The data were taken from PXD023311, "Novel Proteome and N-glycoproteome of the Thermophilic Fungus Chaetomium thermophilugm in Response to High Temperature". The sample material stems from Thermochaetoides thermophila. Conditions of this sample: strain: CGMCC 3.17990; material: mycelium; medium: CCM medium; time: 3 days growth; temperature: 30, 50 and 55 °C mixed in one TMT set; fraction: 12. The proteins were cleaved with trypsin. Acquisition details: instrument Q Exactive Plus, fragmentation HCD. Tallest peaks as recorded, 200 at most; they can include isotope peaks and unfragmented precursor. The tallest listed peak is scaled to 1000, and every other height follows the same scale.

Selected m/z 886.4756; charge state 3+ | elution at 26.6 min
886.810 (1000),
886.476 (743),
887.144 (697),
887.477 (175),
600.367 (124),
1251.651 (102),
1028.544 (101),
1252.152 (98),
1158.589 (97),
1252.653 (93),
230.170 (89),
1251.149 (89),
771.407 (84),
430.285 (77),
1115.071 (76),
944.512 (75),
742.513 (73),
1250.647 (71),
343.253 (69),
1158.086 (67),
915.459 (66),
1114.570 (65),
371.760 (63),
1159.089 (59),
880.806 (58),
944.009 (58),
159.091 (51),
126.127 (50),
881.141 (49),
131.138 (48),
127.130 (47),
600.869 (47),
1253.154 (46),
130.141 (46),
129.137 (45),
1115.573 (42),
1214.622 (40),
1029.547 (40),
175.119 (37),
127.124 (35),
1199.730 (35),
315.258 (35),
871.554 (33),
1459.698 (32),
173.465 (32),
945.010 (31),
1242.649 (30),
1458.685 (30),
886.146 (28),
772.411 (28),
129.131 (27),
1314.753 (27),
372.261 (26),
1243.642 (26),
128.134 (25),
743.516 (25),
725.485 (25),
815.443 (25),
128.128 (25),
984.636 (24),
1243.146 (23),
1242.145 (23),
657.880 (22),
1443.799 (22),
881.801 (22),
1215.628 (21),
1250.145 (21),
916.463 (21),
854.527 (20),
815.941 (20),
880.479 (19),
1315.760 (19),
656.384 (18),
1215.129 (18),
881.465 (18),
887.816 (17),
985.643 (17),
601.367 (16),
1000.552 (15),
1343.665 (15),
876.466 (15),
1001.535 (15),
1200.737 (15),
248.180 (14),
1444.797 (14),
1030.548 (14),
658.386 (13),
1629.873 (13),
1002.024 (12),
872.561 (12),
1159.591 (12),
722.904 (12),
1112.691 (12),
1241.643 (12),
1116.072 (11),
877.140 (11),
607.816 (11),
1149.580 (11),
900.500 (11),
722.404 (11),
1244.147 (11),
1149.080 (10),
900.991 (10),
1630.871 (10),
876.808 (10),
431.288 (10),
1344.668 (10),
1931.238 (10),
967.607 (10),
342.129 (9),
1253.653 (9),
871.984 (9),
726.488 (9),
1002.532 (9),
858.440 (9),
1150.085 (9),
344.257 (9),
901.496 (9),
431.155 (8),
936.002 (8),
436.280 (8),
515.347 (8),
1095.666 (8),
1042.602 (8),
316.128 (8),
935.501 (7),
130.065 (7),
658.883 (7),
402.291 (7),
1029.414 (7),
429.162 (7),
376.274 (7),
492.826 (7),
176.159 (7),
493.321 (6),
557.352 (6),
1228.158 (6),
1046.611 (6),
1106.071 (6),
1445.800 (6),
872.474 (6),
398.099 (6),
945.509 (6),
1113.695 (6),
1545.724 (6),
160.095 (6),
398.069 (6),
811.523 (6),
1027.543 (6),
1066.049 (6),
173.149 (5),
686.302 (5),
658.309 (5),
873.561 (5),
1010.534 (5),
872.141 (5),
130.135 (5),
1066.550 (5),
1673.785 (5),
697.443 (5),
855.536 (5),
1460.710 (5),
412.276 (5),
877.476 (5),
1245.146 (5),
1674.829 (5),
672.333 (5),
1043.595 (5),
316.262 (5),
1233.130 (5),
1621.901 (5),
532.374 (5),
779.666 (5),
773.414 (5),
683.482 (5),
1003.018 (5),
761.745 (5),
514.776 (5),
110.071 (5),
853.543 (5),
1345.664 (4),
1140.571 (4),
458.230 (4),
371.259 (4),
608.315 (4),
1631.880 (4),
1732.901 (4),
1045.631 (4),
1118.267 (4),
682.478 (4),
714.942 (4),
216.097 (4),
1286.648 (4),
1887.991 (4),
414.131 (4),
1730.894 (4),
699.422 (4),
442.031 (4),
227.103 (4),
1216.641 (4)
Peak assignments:
y1 +R: 175.119
y2 +K[TMT6plex]: 532.374
y4 +PL: 742.513
y4++: 371.760
y5 +E: 871.554
y5++: 436.280
y6 +I: 984.636
y6++: 492.826
y7 +Q: 1112.691
y8 +S: 1199.730
y8++: 600.367
y9 +D: 1314.753
y9++: 657.880
y10 +E: 1443.799
y10++: 722.404
y11 +W: 1629.873
y11++: 815.443
y12++ +L: 871.984
y13++ +G: 900.500
y14++ +S: 944.009
y16++ +ED: 1066.049
y17++ +P: 1114.570
y18++ +S: 1158.086
b1 +[TMT6plex]-I: 343.253
b2 +S: 430.285
b4 +PE: 656.384
b5 +D: 771.407
b6 +S: 858.440
b7 +G: 915.459
b8 +L: 1028.544
b9 +W: 1214.622
b10 +E: 1343.665
b11 +D: 1458.685
b12 +S: 1545.724
b13 +Q: 1673.785
b18++: 1242.145
y2-NH3: 515.347
y4-NH3: 725.485
y5-H2O: 853.543
y5-NH3: 854.527
y6-NH3: 967.607
y7-NH3: 1095.666
y14-NH3++: 935.501
y18-H2O++: 1149.080
b2-H2O: 412.276
b8-H2O: 1010.534
a1: 315.258
a2: 402.291
a8: 1000.552
p-H2O+++: 880.479
p-NH3+++: 880.806
p+++: 886.476
int(SQ): 216.097
int(PE): 227.103
int(WE): 316.128
int(PED): 342.129
int(SPED): 429.162
int(WED): 431.155
int(EPLK[TMT6plex]): 697.443
W immonium: 159.091
intact tag: 230.170
reporter ion: 126.127
reporter ion: 127.124
reporter ion: 127.130
reporter ion: 128.128
reporter ion: 128.134
reporter ion: 129.131
reporter ion: 129.137
reporter ion: 130.135
reporter ion: 130.141
reporter ion: 131.138
W immonium iso1: 160.095
a1 iso1: 316.262
b1 iso1: 344.257
y4++ iso1: 372.261
b2 iso1: 431.288
y8++ iso1: 600.869
y8++ iso2: 601.367
y9++ iso1: 658.386
y9++ iso2: 658.883
y10++ iso1: 722.904
y4-NH3 iso1: 726.488
y4 iso1: 743.516
b5 iso1: 772.411
b5 iso2: 773.414
y11++ iso1: 815.941
y5-NH3 iso1: 855.536
p-NH3+++ iso1: 881.141
p+++ iso1: 886.810
p+++ iso2: 887.144
p+++ iso3: 887.477
b7 iso1: 916.463
y14-NH3++ iso1: 936.002
y14++ iso1: 944.512
y14++ iso2: 945.010
y14++ iso3: 945.509
y6 iso1: 985.643
b8 iso1: 1029.547
b8 iso2: 1030.548
y16++ iso1: 1066.550
y7 iso1: 1113.695
y17++ iso1: 1115.071
y17++ iso2: 1115.573
y17++ iso3: 1116.072
y18-H2O++ iso1: 1149.580
y18-H2O++ iso2: 1150.085
y18++ iso1: 1158.589
y18++ iso2: 1159.089
y18++ iso3: 1159.591
y8 iso1: 1200.737
b9 iso1: 1215.628
b9 iso2: 1216.641
b18++ iso1: 1242.649
b18++ iso2: 1243.146
b18++ iso3: 1243.642
y9 iso1: 1315.760
b10 iso1: 1344.668
b10 iso2: 1345.664
y10 iso1: 1444.797
y10 iso2: 1445.800
b11 iso1: 1459.698
b11 iso2: 1460.710
y11 iso1: 1630.871
y11 iso2: 1631.880
Call: [TMT6plex]-ISPEDSGLWEDSQIEPLK[TMT6plex]R
Estimated probability: 0.99
Other possibilities: none in contention
Molecular formula: C112[13C]8H191N27[15N]2O38; Monoisotopic mass: 2656.4114 Da; Protein match: NADH:flavin oxidoreductase/NADH oxidase N-terminal domain-containing protein (CTHT_0052870, G0SDS9); Protein positions: 104-122; Taxon: Chaetomium thermophilum; Residues whose order the peaks leave open: P16-L17